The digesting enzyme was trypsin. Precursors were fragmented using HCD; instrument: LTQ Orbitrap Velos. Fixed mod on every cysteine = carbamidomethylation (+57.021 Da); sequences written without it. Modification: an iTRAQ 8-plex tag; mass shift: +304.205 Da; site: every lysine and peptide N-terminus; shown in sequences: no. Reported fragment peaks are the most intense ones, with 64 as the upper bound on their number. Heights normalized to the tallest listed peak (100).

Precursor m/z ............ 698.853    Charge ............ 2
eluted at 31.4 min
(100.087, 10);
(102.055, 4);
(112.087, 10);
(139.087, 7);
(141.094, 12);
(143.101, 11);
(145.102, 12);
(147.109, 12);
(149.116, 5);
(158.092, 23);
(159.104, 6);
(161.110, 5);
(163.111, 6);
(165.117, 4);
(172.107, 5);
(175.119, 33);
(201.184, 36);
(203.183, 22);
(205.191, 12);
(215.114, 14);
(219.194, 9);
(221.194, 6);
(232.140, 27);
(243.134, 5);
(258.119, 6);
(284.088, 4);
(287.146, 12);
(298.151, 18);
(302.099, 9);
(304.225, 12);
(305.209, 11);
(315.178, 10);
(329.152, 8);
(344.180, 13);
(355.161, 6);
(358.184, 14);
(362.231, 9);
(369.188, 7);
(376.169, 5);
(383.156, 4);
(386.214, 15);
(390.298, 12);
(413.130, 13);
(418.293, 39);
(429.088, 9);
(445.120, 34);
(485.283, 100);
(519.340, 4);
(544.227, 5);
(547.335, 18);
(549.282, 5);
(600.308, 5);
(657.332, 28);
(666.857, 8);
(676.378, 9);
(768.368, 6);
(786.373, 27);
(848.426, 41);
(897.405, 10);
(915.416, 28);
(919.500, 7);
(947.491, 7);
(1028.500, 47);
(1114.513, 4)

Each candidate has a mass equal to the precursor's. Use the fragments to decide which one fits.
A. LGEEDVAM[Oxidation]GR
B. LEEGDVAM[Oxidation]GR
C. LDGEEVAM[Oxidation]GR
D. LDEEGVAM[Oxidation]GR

Option B: LEEGDVAM[Oxidation]GR. For the b and y ions, the match counts are 6 for A, 8 for B, 6 for C and 6 for D.

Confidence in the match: 0.99
Matched peaks: {"immonium E": 102.055, "immonium R-NH3": 112.087, "y1-NH3": 158.092, "y1": 175.119, "y2-NH3": 215.114, "y2": 232.140, "int EGD-H2O": 284.088, "int EGD": 302.099, "tag ion": 305.209, "y3-CH4SO": 315.178, "y4-CH4SO": 386.214, "a1": 390.298, "b1": 418.293, "y5-CH4SO": 485.283, "a2": 519.340, "b2": 547.335, "y5": 549.282, "y6-CH4SO": 600.308, "y7-CH4SO": 657.332, "prec-CH4SO 2+": 666.857, "b3": 676.378, "y8-CH4SO": 786.373, "b5": 848.426, "y9-CH4SO": 915.416, "a6": 919.500, "b6": 947.491}